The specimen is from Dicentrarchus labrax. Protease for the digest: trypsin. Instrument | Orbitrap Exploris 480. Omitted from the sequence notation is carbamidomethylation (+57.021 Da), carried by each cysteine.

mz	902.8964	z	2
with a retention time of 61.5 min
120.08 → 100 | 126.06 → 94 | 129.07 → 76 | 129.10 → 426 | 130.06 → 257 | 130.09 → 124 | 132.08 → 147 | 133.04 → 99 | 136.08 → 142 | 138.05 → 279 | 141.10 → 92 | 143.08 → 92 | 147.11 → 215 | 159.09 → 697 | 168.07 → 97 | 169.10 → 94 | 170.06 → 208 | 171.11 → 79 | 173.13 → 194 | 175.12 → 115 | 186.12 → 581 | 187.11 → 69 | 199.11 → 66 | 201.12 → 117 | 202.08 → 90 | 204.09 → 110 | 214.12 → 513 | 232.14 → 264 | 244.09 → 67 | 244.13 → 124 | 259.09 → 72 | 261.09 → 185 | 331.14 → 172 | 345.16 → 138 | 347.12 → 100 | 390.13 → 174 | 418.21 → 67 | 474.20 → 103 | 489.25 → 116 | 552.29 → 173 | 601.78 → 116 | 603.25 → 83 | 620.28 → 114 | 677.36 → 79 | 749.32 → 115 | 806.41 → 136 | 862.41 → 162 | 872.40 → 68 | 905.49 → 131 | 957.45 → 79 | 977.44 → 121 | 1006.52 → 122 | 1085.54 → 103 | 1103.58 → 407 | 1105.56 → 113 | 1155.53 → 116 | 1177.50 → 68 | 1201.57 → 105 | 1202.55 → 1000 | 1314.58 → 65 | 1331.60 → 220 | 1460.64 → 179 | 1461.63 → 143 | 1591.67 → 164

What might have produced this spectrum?
NVMEEPQN[+0.9840]LEMAADGR
Chance of being right: 0.98

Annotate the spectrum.
y1 (175.12); a2 (186.12); b2 (214.12); y2 (232.14); int ADG (244.09); b3 (345.16); int MEE (390.13); y4 (418.21); b4 (474.20); y5 (489.25); y11²⁺ (601.78); b5 (603.25); y6 (620.28); y7 (749.32); y8 (862.41); y9 (977.44); y11 (1202.55); y12-NH3 (1314.58); y12 (1331.60); y13 (1460.64); y14 (1591.67)